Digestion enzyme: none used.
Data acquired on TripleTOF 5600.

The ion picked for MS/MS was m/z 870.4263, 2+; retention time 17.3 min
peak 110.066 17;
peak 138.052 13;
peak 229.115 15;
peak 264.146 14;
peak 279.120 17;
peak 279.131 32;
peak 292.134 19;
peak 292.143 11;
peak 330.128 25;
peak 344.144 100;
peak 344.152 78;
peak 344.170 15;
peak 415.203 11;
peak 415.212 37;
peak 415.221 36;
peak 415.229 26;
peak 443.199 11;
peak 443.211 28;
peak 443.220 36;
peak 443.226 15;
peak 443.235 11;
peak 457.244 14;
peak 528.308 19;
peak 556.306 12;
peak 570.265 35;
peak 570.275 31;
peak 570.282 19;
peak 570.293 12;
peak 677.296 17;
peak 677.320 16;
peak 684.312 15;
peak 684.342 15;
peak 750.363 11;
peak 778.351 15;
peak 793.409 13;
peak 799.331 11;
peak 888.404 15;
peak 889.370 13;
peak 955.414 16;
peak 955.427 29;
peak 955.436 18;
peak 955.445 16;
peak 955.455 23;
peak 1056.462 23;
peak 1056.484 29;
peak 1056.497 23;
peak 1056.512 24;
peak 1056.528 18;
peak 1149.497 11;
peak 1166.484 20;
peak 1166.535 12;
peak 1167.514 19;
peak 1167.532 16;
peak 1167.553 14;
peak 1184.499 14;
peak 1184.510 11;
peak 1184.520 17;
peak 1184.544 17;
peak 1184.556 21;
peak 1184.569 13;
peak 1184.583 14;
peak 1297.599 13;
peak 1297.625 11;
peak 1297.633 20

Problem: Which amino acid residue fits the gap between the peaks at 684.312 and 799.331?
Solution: A residue mass of 115.027, that of aspartate (D), matches the observed gap of 115.019.

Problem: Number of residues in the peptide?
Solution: 16 residues long.

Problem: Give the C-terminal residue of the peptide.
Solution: Y, that is, tyrosine.

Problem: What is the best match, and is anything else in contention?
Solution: {"LDDVIQTGVDNPGHPY": 0.99}

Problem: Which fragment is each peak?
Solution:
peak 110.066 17 [?];
peak 138.052 13 [?];
peak 229.115 15 [b2+];
peak 264.146 14 [?];
peak 279.120 17 [?];
peak 279.131 32 [y2+];
peak 292.134 19 [?];
peak 292.143 11 [PGH internal];
peak 330.128 25 [DDV internal];
peak 344.144 100 [b3+];
peak 344.152 78 [?];
peak 344.170 15 [?];
peak 415.203 11 [?];
peak 415.212 37 [?];
peak 415.221 36 [a4+];
peak 415.229 26 [?];
peak 443.199 11 [?];
peak 443.211 28 [b4+];
peak 443.220 36 [?];
peak 443.226 15 [?];
peak 443.235 11 [?];
peak 457.244 14 [?];
peak 528.308 19 [a5+];
peak 556.306 12 [b5+];
peak 570.265 35 [y5+];
peak 570.275 31 [?];
peak 570.282 19 [?];
peak 570.293 12 [?];
peak 677.296 17 [?];
peak 677.320 16 [?];
peak 684.312 15 [y6+];
peak 684.342 15 [b6+];
peak 750.363 11 [?];
peak 778.351 15 [?];
peak 793.409 13 [?];
peak 799.331 11 [y7+];
peak 888.404 15 [?];
peak 889.370 13 [?];
peak 955.414 16 [?];
peak 955.427 29 [y9+];
peak 955.436 18 [?];
peak 955.445 16 [?];
peak 955.455 23 [?];
peak 1056.462 23 [?];
peak 1056.484 29 [y10+];
peak 1056.497 23 [?];
peak 1056.512 24 [?];
peak 1056.528 18 [b10+];
peak 1149.497 11 [?];
peak 1166.484 20 [?];
peak 1166.535 12 [y11-H2O+];
peak 1167.514 19 [y11-NH3+];
peak 1167.532 16 [y11-H2O+ M+1];
peak 1167.553 14 [y11-H2O+ M+1];
peak 1184.499 14 [?];
peak 1184.510 11 [?];
peak 1184.520 17 [?];
peak 1184.544 17 [y11+];
peak 1184.556 21 [?];
peak 1184.569 13 [?];
peak 1184.583 14 [?];
peak 1297.599 13 [?];
peak 1297.625 11 [y12+];
peak 1297.633 20 [?]

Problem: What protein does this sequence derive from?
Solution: Creatine kinase B-type (CKB, P12277), residues 53 to 68.

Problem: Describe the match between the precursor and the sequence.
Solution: The error is +12.5 ppm relative to the theoretical m/z of 870.4154.